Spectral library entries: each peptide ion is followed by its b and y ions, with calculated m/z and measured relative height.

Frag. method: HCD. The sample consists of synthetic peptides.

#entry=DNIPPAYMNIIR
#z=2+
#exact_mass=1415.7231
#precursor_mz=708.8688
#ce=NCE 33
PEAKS
• 537.792(100) y9^2+
• 1074.576(60) y9
• 230.077(46) b2
• 977.524(36) y8
• 489.265(25) y8^2+
• 809.434(10) y6
• 880.471(9) y7
• 175.119(8) y1
• 646.370(6) y5
• 343.161(3) b3
• 515.330(2) y4

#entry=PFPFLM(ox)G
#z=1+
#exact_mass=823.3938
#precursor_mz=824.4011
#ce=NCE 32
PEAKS
• 580.280(100) y5
• 245.128(92) b2
• 336.159(33) y3
• 489.250(21) b4
• 223.075(18) y2
• 602.334(10) b5
• 727.348(10) y6
• 483.227(9) y4
• 342.181(8) b3

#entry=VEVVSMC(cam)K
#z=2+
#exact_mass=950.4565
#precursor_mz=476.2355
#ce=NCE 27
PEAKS
• 723.353(100) y6
• 229.118(78) b2
• 624.284(47) y5
• 525.216(43) y4
• 852.395(25) y7
• 328.187(17) b3
• 307.143(13) y2
• 438.184(7) y3
• 147.113(3) y1
• 362.180(2) y6^2+
• 312.646(1) y5^2+
• 427.255(1) b4

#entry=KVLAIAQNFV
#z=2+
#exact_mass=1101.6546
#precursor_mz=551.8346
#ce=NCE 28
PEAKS
• 525.376(100) b5
• 838.515(67) b8
• 265.155(48) y2
• 578.293(30) y5
• 724.472(25) b7
• 493.295(24) b9^2+
• 412.292(22) b4
• 596.413(21) b6
• 341.255(20) b3
• 379.198(20) y3
• 419.761(20) b8^2+
• 118.086(15) y1
• 985.583(15) b9
• 507.256(9) y4
• 228.171(6) b2
• 691.377(6) y6
• 762.414(6) y7
• 362.739(4) b7^2+
• 298.710(2) b6^2+